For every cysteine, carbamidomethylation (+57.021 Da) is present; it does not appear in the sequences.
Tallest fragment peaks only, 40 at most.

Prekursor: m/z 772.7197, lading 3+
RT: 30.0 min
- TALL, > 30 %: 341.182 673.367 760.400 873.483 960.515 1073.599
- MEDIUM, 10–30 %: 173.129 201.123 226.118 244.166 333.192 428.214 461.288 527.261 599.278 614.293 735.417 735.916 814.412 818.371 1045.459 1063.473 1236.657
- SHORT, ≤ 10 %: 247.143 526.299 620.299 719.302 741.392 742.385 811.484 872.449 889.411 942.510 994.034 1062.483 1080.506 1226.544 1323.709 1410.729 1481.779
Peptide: QSNN[Deamidated]KYVASSYLSLSPDKWK
Probability correct: 50%
Close rivals: QSN[Deamidated]NKYVASSYLSLSPDKWK (confidence 45%)
The fragments leave the site open.
Precursor neutral mass: 2315.137 Da
Peak assignments (first sequence):
960.515  y8
760.400  y6
673.367  y5
873.483  y7
1073.599  y9
341.182  PDK internal
173.129  LS-CO internal
333.192  y2
461.288  y3
201.123  LS internal
818.371  b7-NH3
428.214  SPDK internal
527.261  PDKW internal
1063.473  b10-NH3
1236.657  y10
1323.709  y11
719.302  b6-NH3
1481.779  y13
1410.729  y12
1226.544  b11-NH3
1080.506  b10
1062.483  b10-H2O
741.392  y13 2+
742.385  y6-H2O
942.510  y8-H2O
889.411  b8-NH3
872.449  y15 2+

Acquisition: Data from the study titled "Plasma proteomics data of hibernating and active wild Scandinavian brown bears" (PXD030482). Species of origin: Ursus arctos arctos. The sample: material: blood plasma (EDTA); extract: 50K MWCO filter permeate. The sample was digested using trypsin. These are HCD spectra acquired on Q Exactive HF.